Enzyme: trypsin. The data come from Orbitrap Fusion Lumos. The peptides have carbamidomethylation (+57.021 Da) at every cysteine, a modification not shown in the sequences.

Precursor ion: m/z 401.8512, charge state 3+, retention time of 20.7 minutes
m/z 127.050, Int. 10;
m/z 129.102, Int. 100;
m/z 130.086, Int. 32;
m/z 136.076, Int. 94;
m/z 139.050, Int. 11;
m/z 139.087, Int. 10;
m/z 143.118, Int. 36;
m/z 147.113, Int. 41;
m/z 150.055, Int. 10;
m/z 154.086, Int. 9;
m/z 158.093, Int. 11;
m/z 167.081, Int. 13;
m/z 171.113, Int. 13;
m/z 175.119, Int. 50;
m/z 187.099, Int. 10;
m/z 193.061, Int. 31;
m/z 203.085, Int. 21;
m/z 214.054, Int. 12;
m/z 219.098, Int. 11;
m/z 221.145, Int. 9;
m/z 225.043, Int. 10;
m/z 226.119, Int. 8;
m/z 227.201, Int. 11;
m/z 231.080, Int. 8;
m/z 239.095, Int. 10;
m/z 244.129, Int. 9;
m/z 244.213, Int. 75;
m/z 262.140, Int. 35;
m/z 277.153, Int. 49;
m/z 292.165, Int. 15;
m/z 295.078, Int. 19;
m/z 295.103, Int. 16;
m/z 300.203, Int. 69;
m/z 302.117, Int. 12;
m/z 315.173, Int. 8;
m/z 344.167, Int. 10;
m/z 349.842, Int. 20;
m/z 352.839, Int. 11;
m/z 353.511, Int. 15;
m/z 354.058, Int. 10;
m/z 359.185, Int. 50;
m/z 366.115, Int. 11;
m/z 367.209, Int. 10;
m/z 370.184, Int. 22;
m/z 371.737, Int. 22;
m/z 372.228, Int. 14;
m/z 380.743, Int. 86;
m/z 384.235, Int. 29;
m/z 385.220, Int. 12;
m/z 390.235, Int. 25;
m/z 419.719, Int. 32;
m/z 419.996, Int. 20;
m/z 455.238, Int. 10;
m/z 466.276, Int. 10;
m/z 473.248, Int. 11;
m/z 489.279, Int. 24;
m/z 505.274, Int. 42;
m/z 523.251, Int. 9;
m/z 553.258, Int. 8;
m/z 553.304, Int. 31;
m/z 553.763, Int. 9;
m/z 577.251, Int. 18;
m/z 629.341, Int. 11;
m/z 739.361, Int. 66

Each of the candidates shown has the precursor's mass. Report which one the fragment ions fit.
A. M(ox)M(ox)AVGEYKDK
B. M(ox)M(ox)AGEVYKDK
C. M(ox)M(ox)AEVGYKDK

Final answer: A, M(ox)M(ox)AVGEYKDK. Matched b and y fragment ions: 11 for A, 9 for B and 9 for C.

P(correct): 0.99
Ion assignments: 129.102 y1-H2O, 130.086 y1-NH3, 136.076 imm. Y, 147.113 y1, 231.080 b2-CH4SO, 244.129 y2-H2O, 262.140 y2, 277.153 y4²⁺, 295.078 b2, 302.117 b3-CH4SO, 352.839 y9³⁺, 366.115 b3, 370.184 y6²⁺, 372.228 y3-H2O, 390.235 y3, 419.719 y7²⁺, 455.238 y8²⁺, 553.304 y4, 739.361 y6